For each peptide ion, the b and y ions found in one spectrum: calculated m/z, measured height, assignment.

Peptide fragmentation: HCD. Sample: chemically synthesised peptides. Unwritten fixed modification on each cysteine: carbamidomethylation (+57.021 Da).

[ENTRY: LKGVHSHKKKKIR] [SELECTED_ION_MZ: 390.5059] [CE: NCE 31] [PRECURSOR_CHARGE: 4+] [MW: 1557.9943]
m/z,相対強度,帰属
175.119,24.0,y1
288.203,8.0,y2
336.748,4.0,y5++
342.229,7.0,y8+++
381.908,9.0,b10+++
387.916,40.0,y9+++
400.795,14.0,y6++
416.298,20.0,y3
439.946,100.0,y11+++
469.325,14.0,y7++
482.644,76.0,y12+++
512.841,36.0,y8++
544.393,28.0,y4
572.359,8.0,b10++
581.370,35.0,y9++
659.415,34.0,y11++
672.488,20.0,y5
800.583,9.0,y6

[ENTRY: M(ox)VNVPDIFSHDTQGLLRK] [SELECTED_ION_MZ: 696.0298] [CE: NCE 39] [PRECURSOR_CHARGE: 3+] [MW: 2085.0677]
m/z,相対強度,帰属
147.113,19.6,y1
247.111,100.0,b2
303.214,13.7,y2
361.154,94.1,b3
416.298,9.8,y3
460.222,17.7,b4
529.382,3.9,y4
534.301,25.5,y9++
577.817,19.6,y10++
586.404,27.4,y5
651.352,25.5,y11++
707.894,25.5,y12++
714.462,15.7,y6
765.407,15.7,y13++
813.934,51.0,y14++
815.510,94.1,y7
863.468,3.9,y15++
930.537,74.5,y8
1067.596,54.9,y9
1154.628,72.6,y10
1301.696,45.1,y11
1414.780,7.8,y12
1529.807,7.8,y13
1626.860,13.7,y14

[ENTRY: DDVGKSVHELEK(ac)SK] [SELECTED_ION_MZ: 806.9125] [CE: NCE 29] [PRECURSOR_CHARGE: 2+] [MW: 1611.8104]
m/z,相対強度,帰属
147.113,8.0,y1
231.061,8.0,b2
234.145,25.0,y2
330.130,9.0,b3
387.151,9.0,b4
404.250,24.0,y3
484.228,3.0,b9++
515.246,3.0,b5
533.293,16.0,y4
540.770,2.0,b10++
549.793,3.0,y9++
602.278,11.0,b6
613.841,14.0,y10++
642.351,46.0,y11++
646.377,17.0,y5
690.344,17.0,b12++
691.886,100.0,y12++
701.346,10.0,b7
733.860,8.0,b13++
749.399,25.0,y13++
775.420,31.0,y6
838.405,11.0,b8
912.479,48.0,y7
967.448,9.0,b9
1011.547,18.0,y8
1080.532,14.0,b10
1098.579,65.0,y9
1209.575,15.0,b11
1283.695,18.0,y11
1379.680,14.0,b12
1466.712,4.0,b13

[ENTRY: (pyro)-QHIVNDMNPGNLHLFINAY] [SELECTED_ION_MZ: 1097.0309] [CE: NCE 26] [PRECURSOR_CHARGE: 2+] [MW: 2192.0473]
m/z,相対強度,帰属
182.081,2.0,y1
249.098,66.0,b2
253.118,3.0,y2
362.182,99.0,b3
367.161,11.0,y3
461.251,60.0,b4
480.245,8.0,y4
575.294,30.0,b5
627.314,7.0,y5
690.321,65.0,b6
727.336,15.0,b13++
740.398,4.0,y6
783.878,27.0,b14++
821.361,26.0,b7
857.412,42.0,b15++
877.457,23.0,y7
913.954,32.0,b16++
935.404,100.0,b8
970.975,55.0,b17++
990.541,7.0,y8
1006.494,63.0,b18++
1032.457,4.0,b9
1089.478,5.0,b10
1104.584,5.0,y9
1161.605,8.0,y10
1203.521,9.0,b11
1258.658,96.0,y11
1316.605,12.0,b12
1372.701,22.0,y12
1453.664,10.0,b13
1503.741,15.0,y13
1566.748,12.0,b14
1618.768,12.0,y14
1713.817,8.0,b15
1732.811,25.0,y15
1826.901,5.0,b16
1831.880,12.0,y16

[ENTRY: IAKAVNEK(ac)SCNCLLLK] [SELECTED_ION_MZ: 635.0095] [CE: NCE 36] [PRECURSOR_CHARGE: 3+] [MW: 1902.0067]
m/z,相対強度,帰属
147.113,81.0,y1
185.128,9.0,b2
260.197,54.0,y2
313.223,8.0,b3
373.281,36.0,y3
384.261,32.0,b4
483.329,40.0,b5
486.365,11.0,y4
597.372,10.0,b6
646.396,12.0,y5
709.332,8.0,b12++
726.414,25.0,b7
760.439,39.0,y6
896.520,7.0,b8
920.469,37.0,y7
1007.501,100.0,y8
1177.607,8.0,y9

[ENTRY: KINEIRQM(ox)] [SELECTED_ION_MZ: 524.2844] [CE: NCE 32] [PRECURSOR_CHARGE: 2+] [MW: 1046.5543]
m/z,相対強度,帰属
166.053,17.4,y1
242.186,10.9,b2
356.229,2.2,b3
450.213,9.8,y3
485.272,2.2,b4
563.297,18.5,y4
692.340,12.0,y5
754.457,5.4,b6
806.383,100.0,y6
919.467,44.6,y7

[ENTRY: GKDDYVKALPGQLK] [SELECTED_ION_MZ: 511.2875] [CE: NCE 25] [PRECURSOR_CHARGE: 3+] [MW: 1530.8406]
m/z,相対強度,帰属
186.124,16.7,b2
271.668,25.0,y5++
427.777,16.7,y8++
439.224,16.7,b8++
495.766,50.0,b9++
542.330,100.0,y5
558.842,8.3,y10++
655.414,16.7,y6
673.869,75.0,y12++
678.309,25.0,b6
726.451,25.0,y7

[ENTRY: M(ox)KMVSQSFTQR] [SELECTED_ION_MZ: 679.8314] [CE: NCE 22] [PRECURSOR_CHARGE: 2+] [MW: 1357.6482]
m/z,相対強度,帰属
276.138,66.7,b2
407.178,66.7,b3
506.247,66.7,b4
853.416,100.0,y7
952.485,66.7,y8
1083.525,100.0,y9

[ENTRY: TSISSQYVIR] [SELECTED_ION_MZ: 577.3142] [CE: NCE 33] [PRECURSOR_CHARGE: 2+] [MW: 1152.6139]
m/z,相対強度,帰属
175.119,13.0,y1
189.087,19.0,b2
288.203,5.0,y2
302.171,2.0,b3
387.271,5.0,y3
389.203,2.0,b4
483.274,1.0,y8++
550.335,10.0,y4
765.425,28.0,y6
852.457,100.0,y7
965.541,15.0,y8
1052.573,3.0,y9

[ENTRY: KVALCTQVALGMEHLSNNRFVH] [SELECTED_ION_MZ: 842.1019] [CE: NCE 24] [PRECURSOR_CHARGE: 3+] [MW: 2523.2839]
m/z,相対強度,帰属
156.077,100.0,y1
228.171,19.4,b2
255.145,5.6,y2
299.208,8.3,b3
412.292,11.1,b4
562.291,19.4,y9++
572.323,8.3,b5
626.813,8.3,y10++
672.358,5.6,y5
692.333,8.3,y11++
720.844,13.9,y12++
769.895,25.0,b14++
777.386,8.3,y13++
786.401,16.7,y6
812.904,16.7,y14++
826.437,36.1,b15++
862.438,11.1,y15++
869.953,11.1,b16++
873.433,38.9,y7
926.468,11.1,y16++
926.974,8.3,b17++
971.534,5.6,b9
976.992,22.2,y17++
986.517,19.4,y8
1057.007,44.4,y18++
1113.549,33.3,y19++
1123.576,8.3,y9
1135.580,8.3,b20++
1141.640,5.6,b11
1149.068,83.3,y20++
1185.115,55.6,b21++
1198.602,38.9,y21++

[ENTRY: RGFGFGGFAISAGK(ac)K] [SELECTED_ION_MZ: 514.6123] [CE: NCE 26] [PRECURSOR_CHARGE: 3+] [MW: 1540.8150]
m/z,相対強度,帰属
147.113,5.0,y1
266.658,2.0,y5++
311.658,5.0,b6++
317.218,3.0,y2
323.200,9.0,y6++
340.169,4.0,b7++
374.240,20.0,y3
413.703,11.0,b8++
418.220,1.0,b4
445.277,25.0,y4
449.222,14.0,b9++
532.309,100.0,y5
549.280,5.0,b11++
565.288,3.0,b5
622.310,5.0,b6
645.393,45.0,y6
679.331,50.0,b7
716.430,23.0,y7
826.399,49.0,b8
863.499,1.0,y8
897.437,74.0,b9
1010.521,5.0,b10